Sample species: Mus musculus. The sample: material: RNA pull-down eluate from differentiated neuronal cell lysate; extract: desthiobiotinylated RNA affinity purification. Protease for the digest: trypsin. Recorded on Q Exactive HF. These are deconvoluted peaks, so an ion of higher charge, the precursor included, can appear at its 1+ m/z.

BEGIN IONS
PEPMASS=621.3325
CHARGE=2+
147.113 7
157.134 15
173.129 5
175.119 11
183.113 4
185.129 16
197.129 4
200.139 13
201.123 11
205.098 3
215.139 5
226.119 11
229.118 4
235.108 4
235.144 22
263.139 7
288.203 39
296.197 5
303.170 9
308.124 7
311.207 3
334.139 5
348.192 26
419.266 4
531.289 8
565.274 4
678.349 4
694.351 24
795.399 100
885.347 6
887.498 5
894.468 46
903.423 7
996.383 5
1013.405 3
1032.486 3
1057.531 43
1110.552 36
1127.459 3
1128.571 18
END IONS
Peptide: LAYVTYQDIR - 99%
PTMs: none
Chemical formula: C57H88N14O17
Theoretical neutral mass: 1240.6452 Da
Error: +4.2 ppm
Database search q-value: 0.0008
Observed mass: 1240.650 Da
Order taken from the database: Q7-D8
Interpreted peaks: 175.119 [y1], 288.203 [y2], 531.289 [y4], 694.351 [y5], 795.399 [y6], 894.468 [y7], 1057.531 [y8], 1128.571 [y9], 185.129 [b2], 348.192 [b3], 1110.552 [y9-H2O], 157.134 [a2], 173.129 [int(VT-CO)], 183.113 [int(VT-H2O)], 201.123 [int(VT)], 229.118 [int(DI)], 235.108 [int(AY)], 235.144 [int(YV-CO)], 263.139 [int(YV)]